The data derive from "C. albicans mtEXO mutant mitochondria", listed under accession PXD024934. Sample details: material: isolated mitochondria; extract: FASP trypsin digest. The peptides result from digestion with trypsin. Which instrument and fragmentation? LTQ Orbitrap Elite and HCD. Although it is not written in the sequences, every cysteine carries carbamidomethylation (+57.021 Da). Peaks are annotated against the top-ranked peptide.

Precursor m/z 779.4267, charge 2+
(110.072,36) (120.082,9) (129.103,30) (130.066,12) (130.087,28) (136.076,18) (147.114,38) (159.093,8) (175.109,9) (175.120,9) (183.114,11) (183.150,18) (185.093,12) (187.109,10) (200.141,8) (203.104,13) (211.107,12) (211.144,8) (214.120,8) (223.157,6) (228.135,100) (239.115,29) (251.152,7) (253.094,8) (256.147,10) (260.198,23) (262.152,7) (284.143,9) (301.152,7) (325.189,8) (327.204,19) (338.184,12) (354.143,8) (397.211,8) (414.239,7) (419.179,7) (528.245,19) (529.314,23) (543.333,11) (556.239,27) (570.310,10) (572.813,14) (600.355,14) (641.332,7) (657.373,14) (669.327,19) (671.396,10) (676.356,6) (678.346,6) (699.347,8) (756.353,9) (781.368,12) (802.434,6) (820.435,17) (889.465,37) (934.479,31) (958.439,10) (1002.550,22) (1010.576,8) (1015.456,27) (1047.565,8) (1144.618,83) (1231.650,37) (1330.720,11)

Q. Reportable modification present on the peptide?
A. None to report.

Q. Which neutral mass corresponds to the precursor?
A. 1556.839 Da, found by subtracting 1.00728 from the m/z and multiplying the difference by 2.

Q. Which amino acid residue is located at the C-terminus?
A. Arginine (R)

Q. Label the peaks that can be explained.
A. 175.120 [y1]; 262.152 [y2]; 529.314 [y5]; 657.373 [y6]; 820.435 [y7]; 934.479 [y8]; 1047.565 [y9]; 1144.618 [y10]; 572.813 [y10^2+]; 1231.650 [y11]; 1330.720 [y12]; 228.135 [b2]; 327.204 [b3]; 414.239 [b4]; 211.107 [b2-17]; 397.211 [b4-17]; 200.141 [a2]; 301.152 [NVS internal]; 325.189 [PIN internal]; 136.076 [immonium Y]

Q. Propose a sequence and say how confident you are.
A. LNVSPINYQGPISR, 99%